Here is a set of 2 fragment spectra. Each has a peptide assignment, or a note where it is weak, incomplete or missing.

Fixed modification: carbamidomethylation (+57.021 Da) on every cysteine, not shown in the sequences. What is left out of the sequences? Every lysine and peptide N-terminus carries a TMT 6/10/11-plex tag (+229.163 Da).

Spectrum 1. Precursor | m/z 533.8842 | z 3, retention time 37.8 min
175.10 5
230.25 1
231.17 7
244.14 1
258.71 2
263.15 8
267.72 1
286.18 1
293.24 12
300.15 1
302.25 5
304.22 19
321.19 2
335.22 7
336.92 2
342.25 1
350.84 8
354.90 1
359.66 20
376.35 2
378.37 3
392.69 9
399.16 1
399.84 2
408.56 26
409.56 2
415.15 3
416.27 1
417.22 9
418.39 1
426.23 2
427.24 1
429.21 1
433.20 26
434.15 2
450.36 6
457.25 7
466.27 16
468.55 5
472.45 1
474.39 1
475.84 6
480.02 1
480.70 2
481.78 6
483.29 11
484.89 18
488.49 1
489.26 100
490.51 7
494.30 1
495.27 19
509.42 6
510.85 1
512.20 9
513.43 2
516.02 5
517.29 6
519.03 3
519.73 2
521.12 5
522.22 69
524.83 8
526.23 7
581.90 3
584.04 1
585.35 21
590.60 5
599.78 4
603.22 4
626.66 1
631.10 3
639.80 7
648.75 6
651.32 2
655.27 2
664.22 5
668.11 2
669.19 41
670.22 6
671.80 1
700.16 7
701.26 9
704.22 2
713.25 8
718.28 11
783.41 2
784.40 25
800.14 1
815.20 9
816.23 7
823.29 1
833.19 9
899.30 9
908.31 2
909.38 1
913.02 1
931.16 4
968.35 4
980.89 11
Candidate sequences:
1) EYFDDS(ph)TEER, 80%
2) EYFDDST(ph)EER, 20%
Protein: Serum response factor-binding protein 1 (SRFBP1, Q8NEF9) | Protein positions: 259-268
Labelled peaks for the first candidate: y1 175.10, y5-H3PO4++ 302.25, y2 304.22, y6-H3PO4++ 359.66, y6++ 408.56, y3-H2O 415.15, y7-H3PO4++ 417.22, y3 433.20, y3 13C 434.15, b5++ 450.36, y7++ 466.27, b6-H3PO4++ 484.89, b2 522.22, b8-H3PO4++ 599.78, y5-H3PO4 603.22, b8++ 648.75, b3-H2O 651.32, b3 669.19, b3 13C 670.22, y5 701.26, b9++ 713.25, y6-H3PO4 718.28, b4 784.40, b5 899.30, y7 931.16, b6-H3PO4 968.35

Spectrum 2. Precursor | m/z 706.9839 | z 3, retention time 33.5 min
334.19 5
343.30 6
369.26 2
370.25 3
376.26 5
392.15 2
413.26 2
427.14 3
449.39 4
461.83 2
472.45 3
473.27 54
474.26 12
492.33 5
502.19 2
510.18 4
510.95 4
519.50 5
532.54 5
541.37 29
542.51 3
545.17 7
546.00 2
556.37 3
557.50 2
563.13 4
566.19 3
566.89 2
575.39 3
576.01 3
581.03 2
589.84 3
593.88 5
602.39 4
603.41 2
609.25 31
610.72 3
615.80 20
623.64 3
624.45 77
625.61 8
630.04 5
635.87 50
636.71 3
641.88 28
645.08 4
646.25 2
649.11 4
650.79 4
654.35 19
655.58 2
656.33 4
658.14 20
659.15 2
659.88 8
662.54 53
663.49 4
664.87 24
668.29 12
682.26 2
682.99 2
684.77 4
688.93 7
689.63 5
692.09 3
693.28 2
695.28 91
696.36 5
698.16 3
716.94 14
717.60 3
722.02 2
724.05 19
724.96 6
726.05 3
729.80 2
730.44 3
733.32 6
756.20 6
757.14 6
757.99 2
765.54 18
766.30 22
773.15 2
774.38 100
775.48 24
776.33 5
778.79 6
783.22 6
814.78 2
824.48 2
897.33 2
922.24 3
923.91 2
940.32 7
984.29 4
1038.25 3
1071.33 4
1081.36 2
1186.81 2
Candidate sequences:
1) AEDGATPS(ph)PSNET(ph)PK, 75%
2) AEDGAT(ph)PSPSNET(ph)PK, 20%
Protein: Myristoylated alanine-rich C-kinase substrate (MARCKS, P29966) | Protein positions: 138-152
Labelled peaks for the first candidate: y1 376.26, y2 473.27, y2 13C 474.26, y7++ 541.37, b3 545.17, b3 13C 546.00, y3-H3PO4 556.37, b4 602.39, y8-H2O++ 615.80, y9-H3PO4++ or y8++ 624.45, y3 654.35, b11-H2O++ 659.88, y10++ 724.05, y4-NH3 766.30, b6 774.38, b6 13C 775.48, y5 897.33

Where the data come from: Origin (species): Homo sapiens. The sample: strain: HEK293T; material: cells; extract: phosphopeptide enrichment (Fe-NTA); fraction: 1. Proteins were digested with trypsin. Fragmentation by CID; spectra measured on Orbitrap Fusion Lumos. Fragment m/z values are accurate only to about 0.5.